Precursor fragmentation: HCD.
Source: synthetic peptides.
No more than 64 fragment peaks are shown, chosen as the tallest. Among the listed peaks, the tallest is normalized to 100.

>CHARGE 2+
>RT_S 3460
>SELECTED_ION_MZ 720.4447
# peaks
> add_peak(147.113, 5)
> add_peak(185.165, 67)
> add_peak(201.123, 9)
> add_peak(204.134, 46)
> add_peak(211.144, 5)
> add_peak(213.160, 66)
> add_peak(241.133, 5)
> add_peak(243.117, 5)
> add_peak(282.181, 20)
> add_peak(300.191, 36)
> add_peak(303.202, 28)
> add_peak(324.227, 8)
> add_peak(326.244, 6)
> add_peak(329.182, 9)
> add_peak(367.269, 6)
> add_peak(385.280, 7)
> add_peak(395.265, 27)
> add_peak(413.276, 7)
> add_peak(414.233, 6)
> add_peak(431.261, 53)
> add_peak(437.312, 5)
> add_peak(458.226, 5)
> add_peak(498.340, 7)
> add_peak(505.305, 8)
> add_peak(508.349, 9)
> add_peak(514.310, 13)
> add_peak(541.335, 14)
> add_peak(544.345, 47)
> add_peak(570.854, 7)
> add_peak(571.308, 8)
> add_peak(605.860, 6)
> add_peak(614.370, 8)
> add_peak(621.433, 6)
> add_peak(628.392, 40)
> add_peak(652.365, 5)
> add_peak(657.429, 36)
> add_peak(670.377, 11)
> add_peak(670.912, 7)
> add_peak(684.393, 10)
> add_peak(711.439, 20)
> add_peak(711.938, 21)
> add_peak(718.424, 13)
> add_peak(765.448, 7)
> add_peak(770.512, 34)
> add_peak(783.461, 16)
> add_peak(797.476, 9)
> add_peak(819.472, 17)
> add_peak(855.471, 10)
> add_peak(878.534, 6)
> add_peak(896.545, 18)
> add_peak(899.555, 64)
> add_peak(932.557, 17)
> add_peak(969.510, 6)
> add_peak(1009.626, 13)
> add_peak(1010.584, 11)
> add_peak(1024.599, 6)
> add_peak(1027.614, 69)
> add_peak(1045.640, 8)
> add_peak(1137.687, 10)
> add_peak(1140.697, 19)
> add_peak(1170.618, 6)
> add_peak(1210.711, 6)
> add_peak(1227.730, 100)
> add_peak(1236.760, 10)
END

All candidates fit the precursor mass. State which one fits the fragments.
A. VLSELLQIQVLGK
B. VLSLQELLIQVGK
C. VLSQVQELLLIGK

Option B. Counting the matched b and y ions gives 15 for A, 25 for B and 11 for C.

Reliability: very high
Fragment matches: 1227.730 -> y11 | 1027.614 -> y9 | 185.165 -> a2 | 213.160 -> b2 | 899.555 -> y8 | 431.261 -> y4 | 544.345 -> y5 | 204.134 -> y2 | 300.191 -> b3 | 657.429 -> y6 | 770.512 -> y7 | 303.202 -> y3 | 395.265 -> b4-H2O | 711.938 -> parent-NH3++ | 711.439 -> parent-H2O++ | 282.181 -> b3-H2O | 1140.697 -> y10 | 896.545 -> b8 | 783.461 -> b7 | 541.335 -> b5 | 514.310 -> y9++ | 1009.626 -> b9 | 670.377 -> b6 | 1010.584 -> y9-NH3 | 1137.687 -> b10 | 1236.760 -> b11 | 201.123 -> internal LS | 329.182 -> internal SLQ | 614.370 -> y11++ | 505.305 -> y9-H2O++ | 413.276 -> b4 | 670.912 -> y12++ | 385.280 -> a4 | 765.448 -> b7-H2O | 570.854 -> y10++ | 878.534 -> b8-H2O | 414.233 -> y4-NH3 | 1210.711 -> y11-NH3 | 605.860 -> y11-NH3++ | 652.365 -> b6-H2O | 147.113 -> y1 | 458.226 -> internal SLQE